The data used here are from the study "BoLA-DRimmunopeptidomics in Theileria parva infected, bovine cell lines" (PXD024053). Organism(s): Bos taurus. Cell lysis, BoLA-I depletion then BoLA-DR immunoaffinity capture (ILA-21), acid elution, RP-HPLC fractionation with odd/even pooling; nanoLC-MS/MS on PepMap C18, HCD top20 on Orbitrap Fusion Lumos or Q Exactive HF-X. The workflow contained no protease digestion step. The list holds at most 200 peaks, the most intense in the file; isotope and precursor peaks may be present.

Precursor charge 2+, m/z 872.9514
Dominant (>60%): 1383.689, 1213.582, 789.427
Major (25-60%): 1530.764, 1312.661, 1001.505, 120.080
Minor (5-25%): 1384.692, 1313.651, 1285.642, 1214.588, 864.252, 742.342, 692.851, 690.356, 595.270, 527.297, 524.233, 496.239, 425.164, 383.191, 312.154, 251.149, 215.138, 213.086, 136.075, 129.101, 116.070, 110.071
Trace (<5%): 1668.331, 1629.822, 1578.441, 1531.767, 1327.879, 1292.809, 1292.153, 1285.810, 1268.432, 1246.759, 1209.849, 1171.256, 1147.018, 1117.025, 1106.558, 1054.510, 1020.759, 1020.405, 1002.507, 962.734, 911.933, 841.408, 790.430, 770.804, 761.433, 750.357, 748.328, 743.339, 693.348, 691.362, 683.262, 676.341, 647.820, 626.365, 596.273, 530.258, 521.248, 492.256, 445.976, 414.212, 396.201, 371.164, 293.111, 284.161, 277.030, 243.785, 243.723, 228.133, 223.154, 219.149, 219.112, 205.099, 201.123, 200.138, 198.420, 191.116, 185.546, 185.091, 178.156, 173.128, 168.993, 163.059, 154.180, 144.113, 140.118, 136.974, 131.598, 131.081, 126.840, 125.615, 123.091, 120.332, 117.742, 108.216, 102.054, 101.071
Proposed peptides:
* HIYIYVPDPDVAFVP, firm
Calculated mass: 1743.8872 Da
Mass error: +0.6 ppm
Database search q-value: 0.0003
Organism: Bos taurus
Measured neutral mass: 1743.888 Da
Stretches of unproven order: H1-I2, P7-D8, P9-D10
Matched peaks:
- 110.071: immonium H
- 116.070: y1
- 120.080: immonium F
- 136.075: immonium Y
- 185.091: internal PD-CO
- 191.116: internal AF-CO
- 213.086: internal PD
- 215.138: y2
- 219.112: internal AF
- 223.154: a2
- 251.149: b2
- 312.154: internal VPD
- 383.191: internal PDVA
- 396.201: b3-H2O
- 414.212: b3
- 425.164: internal PDPD
- 492.256: b8-H2O++
- 524.233: internal PDPDV
- 527.297: b4
- 530.258: internal PDVAF
- 595.270: internal PDPDVA
- 596.273: internal PDPDVA iso1
- 647.820: b11-H2O++
- 690.356: b5
- 691.362: b5 iso1
- 761.433: a6
- 789.427: b6
- 790.430: b6 iso1
- 841.408: y8-H2O
- 1001.505: b8
- 1002.507: b8 iso1
- 1213.582: b10
- 1214.588: b10 iso1
- 1312.661: b11
- 1383.689: b12
- 1384.692: b12 iso1
- 1530.764: b13
- 1531.767: b13 iso1
- 1629.822: b14